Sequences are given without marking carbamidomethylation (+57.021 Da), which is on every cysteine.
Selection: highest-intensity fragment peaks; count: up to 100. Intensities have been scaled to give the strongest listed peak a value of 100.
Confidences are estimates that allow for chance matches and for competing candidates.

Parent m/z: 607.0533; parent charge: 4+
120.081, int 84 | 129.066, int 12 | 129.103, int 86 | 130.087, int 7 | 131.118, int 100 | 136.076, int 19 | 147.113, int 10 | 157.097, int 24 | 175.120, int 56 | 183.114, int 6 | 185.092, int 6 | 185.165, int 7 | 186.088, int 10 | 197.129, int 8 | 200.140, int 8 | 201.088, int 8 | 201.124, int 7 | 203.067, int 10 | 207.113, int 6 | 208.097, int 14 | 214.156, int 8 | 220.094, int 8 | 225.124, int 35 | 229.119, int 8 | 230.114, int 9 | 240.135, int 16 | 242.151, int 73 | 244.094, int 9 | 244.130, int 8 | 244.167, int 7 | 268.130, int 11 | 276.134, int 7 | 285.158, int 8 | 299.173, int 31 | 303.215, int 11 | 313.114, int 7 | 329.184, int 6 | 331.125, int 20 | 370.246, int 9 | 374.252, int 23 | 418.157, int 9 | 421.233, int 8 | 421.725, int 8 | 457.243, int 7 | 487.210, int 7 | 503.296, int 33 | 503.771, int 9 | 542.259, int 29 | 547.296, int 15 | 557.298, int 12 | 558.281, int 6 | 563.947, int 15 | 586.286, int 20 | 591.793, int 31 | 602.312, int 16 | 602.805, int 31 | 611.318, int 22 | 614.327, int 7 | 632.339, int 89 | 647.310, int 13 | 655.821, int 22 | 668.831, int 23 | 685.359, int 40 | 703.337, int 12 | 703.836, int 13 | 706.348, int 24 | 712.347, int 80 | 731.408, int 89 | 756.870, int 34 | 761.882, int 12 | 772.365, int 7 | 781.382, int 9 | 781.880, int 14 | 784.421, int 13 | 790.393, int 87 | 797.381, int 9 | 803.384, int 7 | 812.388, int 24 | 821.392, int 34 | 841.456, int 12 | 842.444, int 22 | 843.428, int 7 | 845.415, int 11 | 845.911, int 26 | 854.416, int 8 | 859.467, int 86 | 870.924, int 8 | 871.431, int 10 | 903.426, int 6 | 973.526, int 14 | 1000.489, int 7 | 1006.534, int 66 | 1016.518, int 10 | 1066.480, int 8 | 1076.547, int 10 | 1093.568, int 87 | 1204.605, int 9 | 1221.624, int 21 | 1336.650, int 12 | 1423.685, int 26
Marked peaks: y1 = 175.120 | y8²⁺ = 542.259 | y9²⁺ = 591.793 | y10²⁺ = 655.821 | y11²⁺ = 706.348 | y12²⁺ = 756.870 | y13²⁺ = 821.392 | y14²⁺ = 870.924 | b2 = 129.066 | b5 = 457.243 | b6 = 586.286 | b7 = 685.359 | b8 = 784.421 | b11²⁺ = 558.281 | y7-NH3 = 903.426 | y8-NH3 = 1066.480 | y10-NH3²⁺ = 647.310 | y13-H2O²⁺ = 812.388 | b4-NH3²⁺ = 185.092 | a3 = 230.114 | internal-AEK = 329.184 | imm. Y = 136.076 | y14²⁺ 13C = 871.431
Rank 1: GAEKAEVVETTQVYTEEETRR
Confidence: 99%
Could also be: none in contention
Modified residues: none; Monoisotopic mass: 2424.1769 Da; Precursor error: +3.0 ppm; Explained intensity: 20%; Cleavages seen: 11 of 20; Protein: Plectin (PLEC, Q15149); Protein positions: 3682-3702; Species: Homo sapiens; Neutral mass: 2424.184 Da

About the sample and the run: The sample originates from Homo sapiens. Experimental condition: material: integrin adhesion complexes from keratinocytes; time: 72 h culture; extract: DTBP-crosslinked integrin adhesion complex isolation, in-gel trypsin digestion. Peptides were produced with trypsin as the protease. Acquisition was done on Q Exactive HF.